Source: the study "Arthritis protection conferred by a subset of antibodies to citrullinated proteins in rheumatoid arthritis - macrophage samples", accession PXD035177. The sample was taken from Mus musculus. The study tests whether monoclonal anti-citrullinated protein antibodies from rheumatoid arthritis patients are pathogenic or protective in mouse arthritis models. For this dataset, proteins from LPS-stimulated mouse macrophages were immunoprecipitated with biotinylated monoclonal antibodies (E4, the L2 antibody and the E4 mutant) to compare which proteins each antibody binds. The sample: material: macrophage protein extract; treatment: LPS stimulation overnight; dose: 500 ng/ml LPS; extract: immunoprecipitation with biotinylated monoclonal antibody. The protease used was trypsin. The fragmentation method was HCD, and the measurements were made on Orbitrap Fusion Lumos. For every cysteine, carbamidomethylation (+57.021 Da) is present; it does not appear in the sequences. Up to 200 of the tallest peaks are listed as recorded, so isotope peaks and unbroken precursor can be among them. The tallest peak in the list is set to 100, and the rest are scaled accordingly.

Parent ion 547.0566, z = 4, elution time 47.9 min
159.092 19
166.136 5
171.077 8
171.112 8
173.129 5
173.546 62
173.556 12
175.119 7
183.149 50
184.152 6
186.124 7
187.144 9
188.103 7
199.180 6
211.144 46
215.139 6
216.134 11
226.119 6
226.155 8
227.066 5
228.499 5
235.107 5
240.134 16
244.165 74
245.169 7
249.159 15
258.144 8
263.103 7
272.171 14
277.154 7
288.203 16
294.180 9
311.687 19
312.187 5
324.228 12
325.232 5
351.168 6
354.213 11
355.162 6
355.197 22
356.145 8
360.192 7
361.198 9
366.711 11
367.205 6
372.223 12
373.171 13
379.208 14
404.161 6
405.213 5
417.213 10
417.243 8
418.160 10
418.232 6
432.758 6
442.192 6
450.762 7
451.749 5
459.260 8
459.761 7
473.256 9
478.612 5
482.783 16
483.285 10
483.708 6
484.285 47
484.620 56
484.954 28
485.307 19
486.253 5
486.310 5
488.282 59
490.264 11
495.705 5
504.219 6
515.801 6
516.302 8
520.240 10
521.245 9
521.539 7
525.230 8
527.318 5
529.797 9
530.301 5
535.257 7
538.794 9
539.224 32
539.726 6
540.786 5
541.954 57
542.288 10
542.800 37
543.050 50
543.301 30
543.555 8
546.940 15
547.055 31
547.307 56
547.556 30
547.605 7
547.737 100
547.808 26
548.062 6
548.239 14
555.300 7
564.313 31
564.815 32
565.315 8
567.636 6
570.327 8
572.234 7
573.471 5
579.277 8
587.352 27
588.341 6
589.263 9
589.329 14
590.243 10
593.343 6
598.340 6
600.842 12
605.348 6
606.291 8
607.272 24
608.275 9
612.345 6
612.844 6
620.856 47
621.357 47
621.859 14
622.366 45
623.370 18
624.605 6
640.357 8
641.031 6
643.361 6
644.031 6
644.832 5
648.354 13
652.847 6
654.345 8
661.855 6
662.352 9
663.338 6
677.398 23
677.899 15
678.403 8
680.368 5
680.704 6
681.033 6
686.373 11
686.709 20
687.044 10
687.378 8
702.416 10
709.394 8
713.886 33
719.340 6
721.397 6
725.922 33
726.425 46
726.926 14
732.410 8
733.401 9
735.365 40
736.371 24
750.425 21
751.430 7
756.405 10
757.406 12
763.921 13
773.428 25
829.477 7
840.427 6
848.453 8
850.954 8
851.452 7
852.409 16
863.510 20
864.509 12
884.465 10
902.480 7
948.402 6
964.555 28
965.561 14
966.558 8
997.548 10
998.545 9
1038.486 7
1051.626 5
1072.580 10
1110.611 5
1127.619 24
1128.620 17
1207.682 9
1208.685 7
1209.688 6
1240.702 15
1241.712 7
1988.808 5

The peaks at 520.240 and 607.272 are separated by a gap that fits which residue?
Measured gap 87.032 versus residue mass 87.032: a match to serine (S).

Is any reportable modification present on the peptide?
None to report.

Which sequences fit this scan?
KEDFSKPIIYTLQHIQPK [near certain]

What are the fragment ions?
y_2 (244.165); y_3 (372.223); y_4 (485.307); y_5^2+ (311.687); y_6 (750.425); y_7 (863.510); y_8 (964.555); y_8^2+ (482.783); y_9 (1127.619); y_9^2+ (564.313); y_10 (1240.702); y_10^2+ (620.856); y_11^2+ (677.398); y_12^2+ (725.922); y_12^3+ (484.285); y_16^3+ (643.361); y_17^3+ (686.373); b_2 (258.144); b_3 (373.171); b_4 (520.240); b_5 (607.272); b_6 (735.365); b_8^2+ (473.256); b_9^2+ (529.797); b_11^2+ (661.855); b_14^2+ (850.954); b_14^3+ (567.636); b_17^3+ (680.368); y_2-18 (226.155); y_3-18 (354.213); y_3-17 (355.197); y_6-17 (733.401); y_6-17^2+ (367.205); y_10-17^2+ (612.345); b_2-18 (240.134); b_3-18 (355.162); b_3-17 (356.145); b_5-18 (589.263); b_5-17 (590.243); b_11-18^2+ (652.847); b_12-18^2+ (709.394); a_5 (579.277); prec-17^4+ (542.800); prec^4+ (547.055); PII internal (324.228); LQH internal (379.208); PIIYT internal (588.341); y_2 iso1 (245.169); y_5^2+ iso1 (312.187); PII internal iso1 (325.232); y_8^2+ iso1 (483.285); y_12^3+ iso1 (484.620); y_12^3+ iso2 (484.954); y_4 iso1 (486.310); b_9^2+ iso1 (530.301); prec-17^4+ iso1 (543.050); prec-17^4+ iso2 (543.301); prec-17^4+ iso3 (543.555); prec^4+ iso1 (547.307); prec^4+ iso2 (547.556); prec^4+ iso3 (547.808); y_9^2+ iso1 (564.815); y_9^2+ iso2 (565.315); b_5 iso1 (608.275); y_10-17^2+ iso1 (612.844); y_10^2+ iso1 (621.357); y_10^2+ iso2 (621.859); b_11^2+ iso1 (662.352); y_11^2+ iso1 (677.899); y_11^2+ iso2 (678.403); b_17^3+ iso1 (680.704); b_17^3+ iso2 (681.033); y_17^3+ iso1 (686.709); y_17^3+ iso2 (687.044); y_17^3+ iso3 (687.378); y_12^2+ iso1 (726.425); y_12^2+ iso2 (726.926); b_6 iso1 (736.371); y_6 iso1 (751.430); b_14^2+ iso1 (851.452); y_7 iso1 (864.509); y_8 iso1 (965.561); y_8 iso2 (966.558); y_9 iso1 (1128.620); y_10 iso1 (1241.712)
Probably mixed in: QSPEKGLEWVAEIR, charge 3, m/z 547.96; its peaks: y_1 (175.119); y_2 (288.203); y_3 (417.243); b_4 (442.192); y_4 (488.282); y_5 (587.352); y_6 (773.428); y_9 (1072.580)